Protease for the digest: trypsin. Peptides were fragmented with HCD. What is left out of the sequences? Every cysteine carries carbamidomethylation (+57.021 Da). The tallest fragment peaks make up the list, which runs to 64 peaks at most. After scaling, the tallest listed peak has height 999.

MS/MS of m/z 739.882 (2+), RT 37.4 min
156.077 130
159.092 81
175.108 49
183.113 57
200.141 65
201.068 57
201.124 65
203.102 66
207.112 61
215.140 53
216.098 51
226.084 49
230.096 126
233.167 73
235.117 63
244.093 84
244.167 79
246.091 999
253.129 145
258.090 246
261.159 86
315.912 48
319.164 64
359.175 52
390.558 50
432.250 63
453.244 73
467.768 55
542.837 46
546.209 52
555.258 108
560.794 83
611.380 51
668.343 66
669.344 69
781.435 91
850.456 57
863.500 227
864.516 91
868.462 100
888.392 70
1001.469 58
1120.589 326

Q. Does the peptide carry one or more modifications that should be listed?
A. None to report.

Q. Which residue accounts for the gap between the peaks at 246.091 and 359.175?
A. Here the gap is 113.084, a match for leucine or isoleucine (L/I) with its residue mass of 113.084.

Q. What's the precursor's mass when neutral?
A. 1477.749 Da, obtained as 2 × (m/z − 1.00728).

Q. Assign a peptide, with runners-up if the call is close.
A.
#1 MNIPCPSLILSPH (confident)

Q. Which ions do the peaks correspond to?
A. y1 156.077, int(SL-H2O) 183.113, int(SL) 201.124, int(PC-CO) 230.096, y2-H2O 235.117, b2 246.091, y2 253.129, int(PC) 258.090, b3 359.175, y8(2+) 432.250, y4 453.244, int(PCPSL) 555.258, y10(2+) 560.794, int(PSLILS) 611.380, int(PCPSLI) 668.343, y8 863.500, y10 1120.589

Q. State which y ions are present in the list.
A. y1, y2, y4, y8 and y10.

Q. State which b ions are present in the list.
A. b2 and b3.

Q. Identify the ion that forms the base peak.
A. m/z 246.091 is b2: the first 2 residues (MN), charge 1+.